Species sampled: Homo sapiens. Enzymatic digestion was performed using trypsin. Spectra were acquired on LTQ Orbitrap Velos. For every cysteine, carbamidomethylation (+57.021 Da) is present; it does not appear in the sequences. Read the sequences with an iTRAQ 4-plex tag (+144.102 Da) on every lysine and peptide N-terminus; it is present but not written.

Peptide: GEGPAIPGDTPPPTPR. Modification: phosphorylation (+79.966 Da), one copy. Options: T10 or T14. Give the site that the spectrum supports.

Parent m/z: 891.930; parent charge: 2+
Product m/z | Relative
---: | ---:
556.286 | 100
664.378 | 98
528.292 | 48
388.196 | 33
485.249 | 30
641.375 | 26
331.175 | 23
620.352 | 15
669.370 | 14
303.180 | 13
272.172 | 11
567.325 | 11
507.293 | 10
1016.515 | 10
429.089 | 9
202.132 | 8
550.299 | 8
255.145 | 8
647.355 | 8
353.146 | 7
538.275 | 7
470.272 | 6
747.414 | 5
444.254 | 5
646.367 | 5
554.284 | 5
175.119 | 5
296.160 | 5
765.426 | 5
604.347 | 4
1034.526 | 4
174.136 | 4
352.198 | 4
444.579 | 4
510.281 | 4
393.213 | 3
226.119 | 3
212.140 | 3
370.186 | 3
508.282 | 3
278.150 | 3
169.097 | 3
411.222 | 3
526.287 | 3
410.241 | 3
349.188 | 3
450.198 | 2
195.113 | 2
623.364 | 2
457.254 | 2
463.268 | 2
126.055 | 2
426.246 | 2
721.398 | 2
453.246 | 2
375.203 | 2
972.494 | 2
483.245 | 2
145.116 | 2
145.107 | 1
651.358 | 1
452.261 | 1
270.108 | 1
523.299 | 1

The site that agrees with y4 at 470.272, y5 at 567.325 and y6 at 664.378 is T10 and not T14. The modification is on T10: GEGPAIPGDT(ph)PPPTPR.

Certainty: very strong
Peak identities: 145.11 [whole tag] | 169.10 [int. PA] | 174.14 [a1] | 175.12 [y1] | 195.11 [int. PP] | 202.13 [b1] | 226.12 [int. GPA] | 255.15 [y2-NH3] | 270.11 [int. PGD] | 272.17 [y2] | 278.15 [int. PPT-H2O] | 296.16 [int. PPT] | 303.18 [a2] | 331.18 [b2] | 370.19 [b3-H2O] | 388.20 [b3] | 393.21 [int. PPPT] | 452.26 [y4-H2O] | 453.25 [y4-NH3] | 457.25 [a4] | 470.27 [y4] | 485.25 [b4] | 528.29 [a5] | 538.28 [b5-H2O] | 550.30 [y5-NH3] | 556.29 [b5] | 567.33 [y5] | 641.38 [a6] | 646.37 [y6-H2O] | 647.36 [y6-NH3] | 651.36 [b6-H2O] | 664.38 [y6] | 669.37 [b6] | 747.41 [y7-H3PO4] | 1016.52 [y10-H3PO4]